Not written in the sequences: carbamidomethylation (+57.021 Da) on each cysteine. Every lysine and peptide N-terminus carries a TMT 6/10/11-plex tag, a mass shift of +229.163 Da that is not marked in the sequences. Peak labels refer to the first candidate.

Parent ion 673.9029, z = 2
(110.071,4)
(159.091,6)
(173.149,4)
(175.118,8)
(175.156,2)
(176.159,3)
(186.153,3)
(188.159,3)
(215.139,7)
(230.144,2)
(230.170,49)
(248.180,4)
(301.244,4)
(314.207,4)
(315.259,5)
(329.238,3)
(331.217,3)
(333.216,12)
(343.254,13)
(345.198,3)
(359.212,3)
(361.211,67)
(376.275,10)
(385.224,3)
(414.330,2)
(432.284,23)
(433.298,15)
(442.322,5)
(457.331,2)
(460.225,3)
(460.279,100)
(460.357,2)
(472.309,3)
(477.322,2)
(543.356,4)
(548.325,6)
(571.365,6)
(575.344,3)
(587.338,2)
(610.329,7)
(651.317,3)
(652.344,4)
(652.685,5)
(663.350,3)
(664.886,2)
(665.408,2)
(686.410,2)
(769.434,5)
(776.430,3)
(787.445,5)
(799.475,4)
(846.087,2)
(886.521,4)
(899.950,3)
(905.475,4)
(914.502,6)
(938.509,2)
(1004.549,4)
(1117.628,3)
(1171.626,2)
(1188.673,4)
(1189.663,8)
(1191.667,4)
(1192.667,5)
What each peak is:
* 230.170 = intact tag
* 433.298 = y2
* 343.254 = b1
* 376.275 = y1
* 914.502 = b6
* 571.365 = b3
* 548.325 = y3
* 315.259 = a1
* 442.322 = b2
* 799.475 = b5
* 905.475 = y6
* 1004.549 = y7
* 663.350 = y4
* 776.430 = y5
* 414.330 = a2
Candidate: LVEIDN(+0.98)GK
ID confidence: 99%
Alternative assignments: none found
Modified residues: deamidation on N6; Theoretical neutral mass: 1345.7859 Da; Precursor error: +4.0 ppm; Explained intensity: 27%; Cleavages seen: 7 of 7; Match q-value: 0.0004; Neutral mass: 1345.791 Da; Order not fixed by the main ion series: none

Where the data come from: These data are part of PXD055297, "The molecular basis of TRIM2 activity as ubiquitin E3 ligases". Organisms in this study: Homo sapiens and Mus musculus. Experimental condition: method: TMT isobaric labelling, high pH reversed-phase fractionation, nanoLC-MS/MS DDA; fraction: fraction 11. Proteolysis: trypsin. Fragmentation was done with HCD.